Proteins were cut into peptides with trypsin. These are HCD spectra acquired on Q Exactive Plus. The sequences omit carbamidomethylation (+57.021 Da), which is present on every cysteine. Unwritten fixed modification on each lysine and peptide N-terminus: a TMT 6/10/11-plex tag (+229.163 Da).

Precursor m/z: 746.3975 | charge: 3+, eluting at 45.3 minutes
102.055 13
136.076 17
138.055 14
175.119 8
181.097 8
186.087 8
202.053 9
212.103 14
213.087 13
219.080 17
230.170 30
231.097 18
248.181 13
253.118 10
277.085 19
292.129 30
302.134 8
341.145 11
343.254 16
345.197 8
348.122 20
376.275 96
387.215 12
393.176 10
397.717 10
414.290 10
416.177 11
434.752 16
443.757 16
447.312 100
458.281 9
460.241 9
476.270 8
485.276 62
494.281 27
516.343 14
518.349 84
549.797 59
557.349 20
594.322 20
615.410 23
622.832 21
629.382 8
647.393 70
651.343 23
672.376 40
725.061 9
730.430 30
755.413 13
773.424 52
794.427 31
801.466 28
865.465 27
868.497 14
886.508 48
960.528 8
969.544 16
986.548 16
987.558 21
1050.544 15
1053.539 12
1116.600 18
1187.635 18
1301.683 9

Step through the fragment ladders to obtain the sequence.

Converting the precursor at m/z 746.3975 (3+) to neutral mass gives 2236.171 Da.

From a start of water plus a proton (19.018), the y ions read from the C-terminal end:
y1 376.275: +357.257 = K(+229.16)
y2 447.312: +71.037 = A
y3 518.349: +71.037 = A
y4 647.393: +129.044 = E
y5 794.427: +147.034 = M(+15.99)
y6 865.465: +71.038 = A
y ion 1050.544: +185.079 = a gap that could be A + N, or G + Q
Mass difference, last y ion to MH+: 1186.63 = an unresolved gap

b series (read from the N-terminus; start 1.007, a proton):
b1 345.197: +344.190 = D with the terminal +229.16
b2 458.281: +113.084 = L/I
b3 557.349: +99.068 = V
b4 672.376: +115.027 = D
b5 773.424: +101.048 = T
b6 886.508: +113.084 = L/I
b7 987.558: +101.050 = T
b8 1116.600: +129.042 = E
b9 1187.635: +71.035 = A
b ion 1301.683: +114.048 = maybe N, or G + G

b 1301.683 plus y 865.465 differs from the neutral mass plus two protons by 71.04 = A

These singly charged ions give only part of the sequence: DLVDTLTEA[114.048 Da]AAM[+15.9949]EAAK. Mass does not tell L from I, so L stands for either.

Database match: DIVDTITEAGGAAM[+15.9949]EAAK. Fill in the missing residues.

Gap 114.048 -> GG (114.043)
Peptide mass: 2236.166 Da (calculated).

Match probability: 0.99
Fragment assignments:
* 376.275 = y1+
* 447.312 = y2+
* 518.349 = y3+
* 647.393 = y4+
* 794.427 = y5+
* 397.717 = y5++
* 865.465 = y6+
* 1050.544 = y9+
* 345.197 = b1+
* 458.281 = b2+
* 557.349 = b3+
* 672.376 = b4+
* 773.424 = b5+
* 886.508 = b6+
* 987.558 = b7+
* 1116.600 = b8+
* 1187.635 = b9+
* 1301.683 = b11+
* 629.382 = y4-H2O+
* 730.430 = y5-CH4SO+
* 801.466 = y6-CH4SO+
* 460.241 = y7-NH3++
* 986.548 = y9-CH4SO+
* 755.413 = b5-H2O+
* 868.497 = b6-H2O+
* 969.544 = b7-H2O+
* 725.061 = precursor-CH4SO+++
* 186.087 = int AGG
* 213.087 = int TE-H2O
* 219.080 = int AM[+15.9949]
* 231.097 = int TE
* 277.085 = int M[+15.9949]E
* 302.134 = int TEA
* 348.122 = int AM[+15.9949]E
* 102.055 = E immonium
* 230.170 = intact tag